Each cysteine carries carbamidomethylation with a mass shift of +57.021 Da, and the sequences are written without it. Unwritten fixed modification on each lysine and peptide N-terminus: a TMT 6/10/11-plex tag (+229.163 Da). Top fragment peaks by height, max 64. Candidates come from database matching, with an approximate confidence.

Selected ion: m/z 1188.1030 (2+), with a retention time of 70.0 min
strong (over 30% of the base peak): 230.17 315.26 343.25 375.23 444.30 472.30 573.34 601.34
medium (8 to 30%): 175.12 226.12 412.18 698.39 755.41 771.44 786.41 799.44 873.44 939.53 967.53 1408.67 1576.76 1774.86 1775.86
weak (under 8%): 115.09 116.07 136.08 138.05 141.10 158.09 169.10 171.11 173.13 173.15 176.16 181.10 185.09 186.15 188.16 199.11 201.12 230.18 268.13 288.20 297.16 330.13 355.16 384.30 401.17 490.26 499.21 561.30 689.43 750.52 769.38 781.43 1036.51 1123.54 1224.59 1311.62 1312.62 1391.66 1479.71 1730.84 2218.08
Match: LEEPTPAPSTSYSPQADSLR [confident]
Precursor mass error: +2.5 ppm | Matched intensity: 90% | Backbone bonds with an ion: 18 of 19 | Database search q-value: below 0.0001 | Neutral mass: 2374.191 Da | Stretches of unproven order: P14-Q15
Peaks accounted for: 136.08: Y immonium, 141.10: int. PA-CO, 158.09: y1-NH3, 169.10: int. PA, 171.11: int. PT-CO, 173.13: int. SL-CO, 175.12: y1, 181.10: int. PT-H2O, 185.09: int. PS, 199.11: int. PT, 201.12: int. SL, 226.12: int. PQ, 230.17: whole tag, 288.20: y2, 297.16: int. PQA, 315.26: a1, 343.25: b1, 375.23: y3, 412.18: int. PQAD, 444.30: a2, 472.30: b2, 490.26: y4, 499.21: int. PQADS, 561.30: y5, 573.34: a3, 601.34: b3, 698.39: b4, 769.38: y7-NH3, 771.44: a5, 781.43: b5-H2O, 786.41: y7, 799.44: b5, 873.44: y8, 939.53: a7, 967.53: b7, 1036.51: y9, 1123.54: y10, 1224.59: y11, 1311.62: y12, 1312.62: y12 iso1, 1408.67: y13, 1479.71: y14, 1576.76: y15, 1774.86: y17, 1775.86: y17 iso1

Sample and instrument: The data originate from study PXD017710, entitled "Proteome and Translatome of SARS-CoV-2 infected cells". Sampled organism(s): Homo sapiens. Sample conditions: run type: fraction series; material: cells; fraction: 2. The enzyme used for digestion was trypsin. The instrument in this experiment was Q Exactive HF; ions were fragmented by HCD.